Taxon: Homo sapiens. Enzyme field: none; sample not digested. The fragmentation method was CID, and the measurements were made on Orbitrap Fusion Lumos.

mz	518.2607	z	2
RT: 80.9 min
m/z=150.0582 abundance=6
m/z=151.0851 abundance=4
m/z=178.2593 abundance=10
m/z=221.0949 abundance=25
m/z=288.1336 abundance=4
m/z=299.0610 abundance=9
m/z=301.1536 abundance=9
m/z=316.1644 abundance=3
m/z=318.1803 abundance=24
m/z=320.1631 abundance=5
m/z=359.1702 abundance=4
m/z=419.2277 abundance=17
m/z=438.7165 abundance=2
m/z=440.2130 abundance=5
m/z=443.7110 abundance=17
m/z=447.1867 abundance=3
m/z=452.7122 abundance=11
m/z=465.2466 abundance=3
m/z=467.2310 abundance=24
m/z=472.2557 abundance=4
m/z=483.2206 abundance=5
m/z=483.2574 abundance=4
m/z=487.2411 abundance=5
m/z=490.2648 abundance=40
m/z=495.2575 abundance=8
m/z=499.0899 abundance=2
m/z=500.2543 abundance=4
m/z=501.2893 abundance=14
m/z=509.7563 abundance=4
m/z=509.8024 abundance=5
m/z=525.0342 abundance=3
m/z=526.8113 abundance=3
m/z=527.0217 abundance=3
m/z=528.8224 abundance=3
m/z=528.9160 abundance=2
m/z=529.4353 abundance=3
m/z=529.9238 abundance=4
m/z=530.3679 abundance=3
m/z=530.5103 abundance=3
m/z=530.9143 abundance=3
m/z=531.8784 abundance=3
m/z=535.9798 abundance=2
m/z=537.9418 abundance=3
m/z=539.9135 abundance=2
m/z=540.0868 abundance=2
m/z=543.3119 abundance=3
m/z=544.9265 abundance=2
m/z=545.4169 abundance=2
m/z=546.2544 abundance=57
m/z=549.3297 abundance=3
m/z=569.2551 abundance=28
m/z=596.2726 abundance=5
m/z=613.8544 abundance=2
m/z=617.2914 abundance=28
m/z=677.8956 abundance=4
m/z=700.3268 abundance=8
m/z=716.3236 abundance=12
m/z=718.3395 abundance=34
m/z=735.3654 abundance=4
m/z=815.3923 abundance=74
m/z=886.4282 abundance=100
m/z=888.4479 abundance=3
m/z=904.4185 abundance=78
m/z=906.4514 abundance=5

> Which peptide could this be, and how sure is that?
- YPDAVATWL, high, 99%

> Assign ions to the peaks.
318.1803 = y2; 359.1702 = int ATW; 419.2277 = y3; 447.1867 = b4; 472.2557 = y4-H2O; 490.2648 = y4; 546.2544 = b5; 617.2914 = b6; 700.3268 = b7-H2O; 718.3395 = b7; 904.4185 = b8
Likely interfering peptide: DPNLEFVAM (2+), giving 150.0582 = y1; 221.0949 = y2; 320.1631 = y3; 440.2130 = b4; 467.2310 = y4; 569.2551 = b5; 596.2726 = y5; 716.3236 = b6; 815.3923 = b7; 886.4282 = b8